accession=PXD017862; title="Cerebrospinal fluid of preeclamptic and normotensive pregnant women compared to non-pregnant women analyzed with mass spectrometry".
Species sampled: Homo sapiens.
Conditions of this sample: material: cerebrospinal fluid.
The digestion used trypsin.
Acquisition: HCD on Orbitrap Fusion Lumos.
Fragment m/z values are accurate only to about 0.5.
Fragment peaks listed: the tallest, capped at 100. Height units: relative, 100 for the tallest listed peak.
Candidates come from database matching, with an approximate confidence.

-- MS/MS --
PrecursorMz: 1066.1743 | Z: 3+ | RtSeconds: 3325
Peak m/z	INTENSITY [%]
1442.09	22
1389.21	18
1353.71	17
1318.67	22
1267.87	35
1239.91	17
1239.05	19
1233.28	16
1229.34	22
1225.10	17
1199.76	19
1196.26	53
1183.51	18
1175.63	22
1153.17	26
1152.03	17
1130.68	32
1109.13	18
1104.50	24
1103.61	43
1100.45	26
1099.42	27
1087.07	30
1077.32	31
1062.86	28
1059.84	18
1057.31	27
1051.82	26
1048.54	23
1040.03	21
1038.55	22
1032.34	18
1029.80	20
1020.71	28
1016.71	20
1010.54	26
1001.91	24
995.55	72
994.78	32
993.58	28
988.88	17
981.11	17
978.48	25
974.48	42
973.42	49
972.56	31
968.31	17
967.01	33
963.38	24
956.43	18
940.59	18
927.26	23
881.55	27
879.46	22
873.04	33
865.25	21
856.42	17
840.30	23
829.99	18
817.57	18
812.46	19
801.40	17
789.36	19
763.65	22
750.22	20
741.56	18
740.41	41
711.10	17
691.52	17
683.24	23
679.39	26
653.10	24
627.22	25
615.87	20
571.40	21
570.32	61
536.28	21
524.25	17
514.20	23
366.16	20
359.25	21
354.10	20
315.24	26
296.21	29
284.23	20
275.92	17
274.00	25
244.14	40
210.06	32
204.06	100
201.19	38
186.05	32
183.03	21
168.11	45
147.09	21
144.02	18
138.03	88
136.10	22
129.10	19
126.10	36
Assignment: VTISC(+57.02)TGSSSNIGAGYDVHWYQQ(+0.98)LPGTAPK at M+1
Certainty: more likely than not, 75%
Competing matches: VTISC(+57.02)TGSSSNIGAGYDVHWYQ(+0.98)QLPGTAPK at M+1 (less likely, 5%)
Measured neutral mass: 3195.501 Da (M+1 peak)
Fragment ions, assuming the first: {"570.32": "y6", "1103.61": "y10", "244.14": "y2", "201.19": "b2", "1267.87": "y24++", "994.78": "y18++", "296.21": "b3-H2O", "315.24": "y3", "1051.82": "y19++", "1104.50": "y10 isotope", "683.24": "y7", "136.10": "imm. Y", "763.65": "y13++", "571.40": "y6 isotope", "147.09": "y1", "1239.05": "y23++", "812.46": "y8", "129.10": "y1-H2O", "940.59": "y9", "1152.03": "y21++"}